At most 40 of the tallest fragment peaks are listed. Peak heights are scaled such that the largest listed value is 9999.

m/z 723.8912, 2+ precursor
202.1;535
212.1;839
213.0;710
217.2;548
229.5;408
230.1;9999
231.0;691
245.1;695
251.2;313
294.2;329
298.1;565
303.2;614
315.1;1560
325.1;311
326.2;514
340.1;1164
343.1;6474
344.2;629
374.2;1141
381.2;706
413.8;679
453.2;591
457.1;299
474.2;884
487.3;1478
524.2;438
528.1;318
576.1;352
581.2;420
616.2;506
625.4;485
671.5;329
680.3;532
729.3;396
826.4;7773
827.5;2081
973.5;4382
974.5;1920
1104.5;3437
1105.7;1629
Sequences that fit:
#1 DNIMFPLEIAGVK, almost certain
Molecular formula: C66H107N15O19S; Monoisotopic mass: 1445.7588 Da; Precursor mass error: +6.2 ppm; Explained intensity: 82%; Bonds covered: 9 of 12; From protein: Methionine import ATP-binding protein MetN (metN, O32169); Location: 101-113; Taxon: Bacillus subtilis
Fragment annotation: 202.1: a2, 212.1: b2-H2O, 230.1: b2, 303.2: y3, 315.1: a3, 325.1: b3-H2O, 326.2: b3-NH3, 343.1: b3, 374.2: y4, 413.8: y8++, 457.1: b4-NH3, 474.2: b4, 487.3: y5, 616.2: y6, 729.3: y7, 826.4: y8, 827.5: y8 isotope, 973.5: y9, 974.5: y9 isotope, 1104.5: y10, 1105.7: y10 isotope

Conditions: This sample is of Bacillus subtilis subsp. subtilis NCIB 3610 = ATCC 6051 = DSM 10 origin. Recorded for this sample: strain: NCIB 3610; material: pellicle biofilm cells; time: 32 h. enzyme=trypsin. Fragmentation type: HCD. Fragment m/z values are accurate only to about 0.5.